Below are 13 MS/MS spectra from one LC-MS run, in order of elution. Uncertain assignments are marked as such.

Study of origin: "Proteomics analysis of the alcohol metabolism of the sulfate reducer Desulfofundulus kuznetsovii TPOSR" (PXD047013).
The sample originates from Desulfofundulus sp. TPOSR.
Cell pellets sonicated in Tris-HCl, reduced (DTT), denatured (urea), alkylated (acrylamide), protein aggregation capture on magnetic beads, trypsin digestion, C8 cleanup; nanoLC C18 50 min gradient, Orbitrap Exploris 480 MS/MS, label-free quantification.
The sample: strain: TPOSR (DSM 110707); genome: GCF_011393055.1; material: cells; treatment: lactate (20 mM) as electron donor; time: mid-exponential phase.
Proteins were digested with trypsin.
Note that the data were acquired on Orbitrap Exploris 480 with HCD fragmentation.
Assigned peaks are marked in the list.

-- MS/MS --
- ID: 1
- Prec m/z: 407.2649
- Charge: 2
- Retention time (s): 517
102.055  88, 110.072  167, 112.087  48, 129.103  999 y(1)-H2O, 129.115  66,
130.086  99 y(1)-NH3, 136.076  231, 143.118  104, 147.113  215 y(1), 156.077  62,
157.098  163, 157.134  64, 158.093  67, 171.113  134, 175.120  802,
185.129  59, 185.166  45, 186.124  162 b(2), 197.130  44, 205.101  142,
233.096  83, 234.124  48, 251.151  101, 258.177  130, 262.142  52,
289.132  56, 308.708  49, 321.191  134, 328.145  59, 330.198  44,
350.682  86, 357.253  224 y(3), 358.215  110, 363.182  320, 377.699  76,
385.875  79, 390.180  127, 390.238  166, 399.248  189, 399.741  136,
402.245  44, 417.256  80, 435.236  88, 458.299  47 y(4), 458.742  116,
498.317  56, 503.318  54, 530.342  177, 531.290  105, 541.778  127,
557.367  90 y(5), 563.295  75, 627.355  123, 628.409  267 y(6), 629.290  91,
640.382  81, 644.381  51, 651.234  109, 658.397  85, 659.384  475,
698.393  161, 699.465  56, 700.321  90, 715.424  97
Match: GKAVTPLK - high
Share of listed intensity explained: 24%; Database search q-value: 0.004; Order not fixed by the main ion series: G1-K2, P6-L7

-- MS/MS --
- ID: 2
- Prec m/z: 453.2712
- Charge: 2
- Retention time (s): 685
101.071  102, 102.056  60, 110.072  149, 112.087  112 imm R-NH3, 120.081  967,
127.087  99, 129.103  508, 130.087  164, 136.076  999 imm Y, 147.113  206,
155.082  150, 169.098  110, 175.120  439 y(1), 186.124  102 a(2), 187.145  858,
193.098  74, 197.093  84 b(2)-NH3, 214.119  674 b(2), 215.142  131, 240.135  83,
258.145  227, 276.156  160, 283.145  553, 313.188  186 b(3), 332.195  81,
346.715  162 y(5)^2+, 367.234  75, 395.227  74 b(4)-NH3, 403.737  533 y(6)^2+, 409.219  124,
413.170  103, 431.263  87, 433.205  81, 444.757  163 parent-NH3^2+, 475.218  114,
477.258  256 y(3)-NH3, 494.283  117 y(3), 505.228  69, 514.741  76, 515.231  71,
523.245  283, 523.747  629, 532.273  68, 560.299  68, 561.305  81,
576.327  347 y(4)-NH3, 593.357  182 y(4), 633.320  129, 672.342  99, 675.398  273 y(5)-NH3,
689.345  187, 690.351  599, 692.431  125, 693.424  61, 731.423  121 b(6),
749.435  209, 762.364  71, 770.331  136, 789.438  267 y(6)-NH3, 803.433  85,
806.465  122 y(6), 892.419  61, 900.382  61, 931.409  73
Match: VNVVYRR - high
Share of listed intensity explained: 38%; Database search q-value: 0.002; Order not fixed by the main ion series: Y5-R6

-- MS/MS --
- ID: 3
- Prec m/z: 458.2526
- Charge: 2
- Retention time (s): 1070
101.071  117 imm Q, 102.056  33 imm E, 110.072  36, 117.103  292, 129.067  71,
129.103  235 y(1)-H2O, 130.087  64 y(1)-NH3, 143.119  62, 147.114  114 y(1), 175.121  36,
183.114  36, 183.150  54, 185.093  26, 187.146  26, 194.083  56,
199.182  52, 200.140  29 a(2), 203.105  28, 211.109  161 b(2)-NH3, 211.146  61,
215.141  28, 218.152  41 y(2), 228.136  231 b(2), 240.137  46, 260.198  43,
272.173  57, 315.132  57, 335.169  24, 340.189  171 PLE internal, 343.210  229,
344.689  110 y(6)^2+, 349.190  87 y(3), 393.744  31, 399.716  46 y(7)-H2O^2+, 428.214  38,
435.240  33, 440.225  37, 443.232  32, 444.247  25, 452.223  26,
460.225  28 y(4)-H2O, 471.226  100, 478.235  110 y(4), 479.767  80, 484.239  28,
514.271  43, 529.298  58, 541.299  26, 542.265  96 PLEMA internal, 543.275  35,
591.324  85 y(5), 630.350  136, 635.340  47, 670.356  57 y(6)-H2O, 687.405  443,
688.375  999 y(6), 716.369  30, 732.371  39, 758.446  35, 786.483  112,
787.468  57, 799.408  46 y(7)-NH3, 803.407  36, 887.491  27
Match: VQPLEMAK - very high
Share of listed intensity explained: 50%; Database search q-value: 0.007; Order not fixed by the main ion series: V1-Q2

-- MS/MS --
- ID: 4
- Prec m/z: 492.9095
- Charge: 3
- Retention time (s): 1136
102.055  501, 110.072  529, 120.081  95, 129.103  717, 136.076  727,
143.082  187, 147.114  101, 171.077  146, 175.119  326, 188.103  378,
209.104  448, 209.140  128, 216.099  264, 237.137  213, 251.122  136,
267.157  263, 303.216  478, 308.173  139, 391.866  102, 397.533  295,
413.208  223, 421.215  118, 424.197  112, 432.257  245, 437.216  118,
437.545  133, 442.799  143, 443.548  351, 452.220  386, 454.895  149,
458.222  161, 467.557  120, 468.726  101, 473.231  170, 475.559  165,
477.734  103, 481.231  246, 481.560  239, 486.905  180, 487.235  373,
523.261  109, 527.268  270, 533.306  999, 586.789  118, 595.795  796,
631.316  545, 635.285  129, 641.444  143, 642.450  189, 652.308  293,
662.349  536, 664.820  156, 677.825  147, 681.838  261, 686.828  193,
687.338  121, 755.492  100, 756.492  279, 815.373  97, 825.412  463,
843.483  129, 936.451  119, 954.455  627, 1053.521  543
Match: not identified

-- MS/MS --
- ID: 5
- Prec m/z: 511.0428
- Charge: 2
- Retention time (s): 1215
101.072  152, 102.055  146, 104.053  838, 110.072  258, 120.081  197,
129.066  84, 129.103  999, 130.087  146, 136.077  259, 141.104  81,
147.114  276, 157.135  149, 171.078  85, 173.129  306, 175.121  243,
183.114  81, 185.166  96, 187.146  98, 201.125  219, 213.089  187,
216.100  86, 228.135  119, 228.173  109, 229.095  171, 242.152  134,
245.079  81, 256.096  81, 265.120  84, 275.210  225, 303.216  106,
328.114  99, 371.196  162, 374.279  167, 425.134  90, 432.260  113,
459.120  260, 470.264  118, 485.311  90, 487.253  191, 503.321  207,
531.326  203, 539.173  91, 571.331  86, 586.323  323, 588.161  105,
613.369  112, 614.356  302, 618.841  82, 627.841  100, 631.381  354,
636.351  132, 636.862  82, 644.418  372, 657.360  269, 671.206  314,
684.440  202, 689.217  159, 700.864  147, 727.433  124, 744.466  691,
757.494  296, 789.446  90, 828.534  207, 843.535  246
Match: none found

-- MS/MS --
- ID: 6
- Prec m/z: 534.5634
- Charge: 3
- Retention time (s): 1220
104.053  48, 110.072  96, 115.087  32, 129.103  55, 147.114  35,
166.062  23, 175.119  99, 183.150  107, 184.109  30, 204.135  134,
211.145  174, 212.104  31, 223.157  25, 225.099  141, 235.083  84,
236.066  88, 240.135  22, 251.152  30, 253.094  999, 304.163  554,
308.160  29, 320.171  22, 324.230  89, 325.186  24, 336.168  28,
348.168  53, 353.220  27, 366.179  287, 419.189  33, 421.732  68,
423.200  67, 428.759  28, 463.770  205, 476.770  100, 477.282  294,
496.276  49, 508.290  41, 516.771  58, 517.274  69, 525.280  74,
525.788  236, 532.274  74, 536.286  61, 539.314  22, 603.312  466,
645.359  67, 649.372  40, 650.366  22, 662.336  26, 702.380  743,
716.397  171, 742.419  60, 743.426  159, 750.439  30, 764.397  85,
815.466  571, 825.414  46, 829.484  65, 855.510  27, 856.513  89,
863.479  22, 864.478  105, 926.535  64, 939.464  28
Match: no reliable match

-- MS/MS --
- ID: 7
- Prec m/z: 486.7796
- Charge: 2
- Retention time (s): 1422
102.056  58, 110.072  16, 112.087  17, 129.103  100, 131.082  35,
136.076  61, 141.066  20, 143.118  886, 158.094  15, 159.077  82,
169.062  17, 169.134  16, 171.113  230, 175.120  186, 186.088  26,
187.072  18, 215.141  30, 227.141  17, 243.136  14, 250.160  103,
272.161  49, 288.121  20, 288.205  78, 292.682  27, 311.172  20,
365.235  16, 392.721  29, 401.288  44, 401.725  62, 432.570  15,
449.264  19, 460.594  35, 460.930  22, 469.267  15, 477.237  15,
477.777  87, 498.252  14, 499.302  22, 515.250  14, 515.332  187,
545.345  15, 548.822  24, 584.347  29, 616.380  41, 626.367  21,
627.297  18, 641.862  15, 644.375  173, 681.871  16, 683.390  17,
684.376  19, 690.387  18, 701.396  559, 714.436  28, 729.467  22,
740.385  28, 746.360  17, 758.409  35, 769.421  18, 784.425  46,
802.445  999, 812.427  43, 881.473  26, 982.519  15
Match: no reliable match

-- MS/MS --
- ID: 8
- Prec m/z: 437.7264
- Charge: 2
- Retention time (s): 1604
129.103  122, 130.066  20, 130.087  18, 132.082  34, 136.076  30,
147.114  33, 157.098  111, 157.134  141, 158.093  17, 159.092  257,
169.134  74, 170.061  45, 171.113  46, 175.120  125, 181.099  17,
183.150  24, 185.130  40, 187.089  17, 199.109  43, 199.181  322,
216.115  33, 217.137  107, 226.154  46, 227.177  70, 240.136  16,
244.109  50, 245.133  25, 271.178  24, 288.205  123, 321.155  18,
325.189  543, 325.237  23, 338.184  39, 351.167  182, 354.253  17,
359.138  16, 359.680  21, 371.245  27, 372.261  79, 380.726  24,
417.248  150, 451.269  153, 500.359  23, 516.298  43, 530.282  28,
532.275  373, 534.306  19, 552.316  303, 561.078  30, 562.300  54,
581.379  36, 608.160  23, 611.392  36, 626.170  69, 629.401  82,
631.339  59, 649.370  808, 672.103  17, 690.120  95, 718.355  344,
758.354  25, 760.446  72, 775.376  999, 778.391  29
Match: unidentified

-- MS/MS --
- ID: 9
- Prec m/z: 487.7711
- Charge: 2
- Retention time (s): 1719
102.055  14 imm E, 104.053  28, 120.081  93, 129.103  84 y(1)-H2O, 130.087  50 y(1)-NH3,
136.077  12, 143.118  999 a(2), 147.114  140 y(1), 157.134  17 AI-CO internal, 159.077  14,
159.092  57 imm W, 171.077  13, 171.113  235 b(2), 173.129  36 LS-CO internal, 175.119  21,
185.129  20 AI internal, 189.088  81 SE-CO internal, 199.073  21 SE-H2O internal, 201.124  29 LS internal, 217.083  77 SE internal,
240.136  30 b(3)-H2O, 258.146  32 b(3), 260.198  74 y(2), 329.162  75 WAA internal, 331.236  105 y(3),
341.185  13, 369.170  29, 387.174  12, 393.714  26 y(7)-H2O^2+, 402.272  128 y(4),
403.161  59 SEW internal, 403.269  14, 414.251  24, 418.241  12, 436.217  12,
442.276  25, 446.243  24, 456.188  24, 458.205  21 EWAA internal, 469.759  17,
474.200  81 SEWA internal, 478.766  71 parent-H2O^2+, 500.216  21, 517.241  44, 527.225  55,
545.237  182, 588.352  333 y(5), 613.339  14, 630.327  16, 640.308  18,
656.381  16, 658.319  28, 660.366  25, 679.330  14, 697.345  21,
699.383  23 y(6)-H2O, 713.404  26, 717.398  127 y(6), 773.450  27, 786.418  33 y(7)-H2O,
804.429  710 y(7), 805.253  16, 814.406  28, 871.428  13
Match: GLSEWAAIK - very high
Share of listed intensity explained: 80%; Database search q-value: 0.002; Order not fixed by the main ion series: G1-L2

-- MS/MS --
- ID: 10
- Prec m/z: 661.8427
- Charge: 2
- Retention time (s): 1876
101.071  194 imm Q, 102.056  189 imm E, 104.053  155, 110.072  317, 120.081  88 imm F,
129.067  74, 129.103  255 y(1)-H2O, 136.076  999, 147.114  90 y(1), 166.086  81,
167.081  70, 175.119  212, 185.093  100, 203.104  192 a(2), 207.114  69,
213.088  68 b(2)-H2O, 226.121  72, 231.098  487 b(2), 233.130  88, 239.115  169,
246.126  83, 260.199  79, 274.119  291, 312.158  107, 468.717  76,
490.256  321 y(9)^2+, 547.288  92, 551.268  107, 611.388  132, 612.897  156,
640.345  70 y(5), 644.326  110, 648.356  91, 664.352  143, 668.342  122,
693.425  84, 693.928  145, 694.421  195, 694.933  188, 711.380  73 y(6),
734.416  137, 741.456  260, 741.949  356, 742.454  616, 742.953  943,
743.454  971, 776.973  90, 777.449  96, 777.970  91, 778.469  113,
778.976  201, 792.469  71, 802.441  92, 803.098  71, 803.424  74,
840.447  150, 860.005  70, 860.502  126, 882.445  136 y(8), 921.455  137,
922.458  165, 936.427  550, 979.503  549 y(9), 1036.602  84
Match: TELPGNAFQAFK - high
Share of listed intensity explained: 21%; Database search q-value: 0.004; Order not fixed by the main ion series: T1-E2, G5-N6, F8-F11

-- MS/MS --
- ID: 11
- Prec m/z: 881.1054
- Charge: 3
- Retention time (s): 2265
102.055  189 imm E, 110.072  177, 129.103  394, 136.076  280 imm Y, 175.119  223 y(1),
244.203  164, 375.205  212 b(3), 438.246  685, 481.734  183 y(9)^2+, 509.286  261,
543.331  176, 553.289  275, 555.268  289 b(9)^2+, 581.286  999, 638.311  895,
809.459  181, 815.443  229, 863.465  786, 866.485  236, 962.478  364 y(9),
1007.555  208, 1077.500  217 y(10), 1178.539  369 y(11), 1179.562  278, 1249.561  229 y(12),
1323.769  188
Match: FNLEKEGYQVLAATDGNTAIEMAR - high
Share of listed intensity explained: 29%; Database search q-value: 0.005; Order not fixed by the main ion series: F1-L3, E4-Q9, V10-A12, G16-A23

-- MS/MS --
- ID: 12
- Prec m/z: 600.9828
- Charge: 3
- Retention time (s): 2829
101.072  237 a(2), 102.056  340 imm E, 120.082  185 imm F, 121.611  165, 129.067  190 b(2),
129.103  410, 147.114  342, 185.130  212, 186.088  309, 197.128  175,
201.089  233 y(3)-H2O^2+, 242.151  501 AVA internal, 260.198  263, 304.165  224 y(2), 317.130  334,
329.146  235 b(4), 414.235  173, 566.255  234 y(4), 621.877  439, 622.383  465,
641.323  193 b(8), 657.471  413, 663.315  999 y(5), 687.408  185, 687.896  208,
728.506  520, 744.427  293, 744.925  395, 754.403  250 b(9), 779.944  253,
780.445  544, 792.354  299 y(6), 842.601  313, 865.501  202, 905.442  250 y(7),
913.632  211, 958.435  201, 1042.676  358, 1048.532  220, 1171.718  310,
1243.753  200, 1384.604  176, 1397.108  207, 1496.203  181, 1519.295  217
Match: AGEAVAAALAALEPFDER - high
Share of listed intensity explained: 33%; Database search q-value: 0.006; Order not fixed by the main ion series: A1-G2, E3-A4, V5-A8, F15-D16, E17-R18

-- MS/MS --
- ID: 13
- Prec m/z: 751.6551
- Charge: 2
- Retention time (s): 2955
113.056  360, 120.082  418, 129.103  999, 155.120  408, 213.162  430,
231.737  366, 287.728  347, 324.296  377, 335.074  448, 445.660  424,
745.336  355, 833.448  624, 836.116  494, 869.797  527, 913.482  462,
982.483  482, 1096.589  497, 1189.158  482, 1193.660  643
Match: no reliable match